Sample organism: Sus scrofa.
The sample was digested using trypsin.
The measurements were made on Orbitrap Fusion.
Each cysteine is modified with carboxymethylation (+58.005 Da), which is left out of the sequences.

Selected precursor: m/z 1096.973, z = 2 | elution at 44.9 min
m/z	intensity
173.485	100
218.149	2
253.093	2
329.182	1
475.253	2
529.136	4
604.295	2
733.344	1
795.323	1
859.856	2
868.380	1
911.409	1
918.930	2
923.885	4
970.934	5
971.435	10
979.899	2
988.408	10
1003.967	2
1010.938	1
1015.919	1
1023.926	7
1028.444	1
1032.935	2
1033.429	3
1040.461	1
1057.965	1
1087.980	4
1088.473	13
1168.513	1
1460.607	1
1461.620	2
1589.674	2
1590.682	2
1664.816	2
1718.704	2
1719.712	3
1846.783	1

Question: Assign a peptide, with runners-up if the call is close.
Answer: HDCDLLREQYEEEQEAK (99%)

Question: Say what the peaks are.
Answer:
218.149 → y2
253.093 → b2
329.182 → y3-H2O
475.253 → y4
529.136 → b4
604.295 → y5
733.344 → y6
795.323 → b12^2
859.856 → b13^2
911.409 → b7
923.885 → b14^2
970.934 → y15^2
971.435 → y15^2 iso1
979.899 → b15-NH3^2
988.408 → b15^2
1023.926 → b16^2
1028.444 → y16^2
1040.461 → b8
1087.980 → prec-H2O^2
1088.473 → prec-NH3^2
1168.513 → b9
1460.607 → b11
1461.620 → b11 iso1
1589.674 → b12
1590.682 → b12 iso1
1664.816 → y13
1718.704 → b13
1719.712 → b13 iso1
1846.783 → b14

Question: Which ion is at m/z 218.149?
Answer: That's y2 at m/z 218.149, in other words the last 2 residues (AK), charge 1+.

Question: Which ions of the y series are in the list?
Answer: y2, y4, y5, y6, y13, y15 and y16.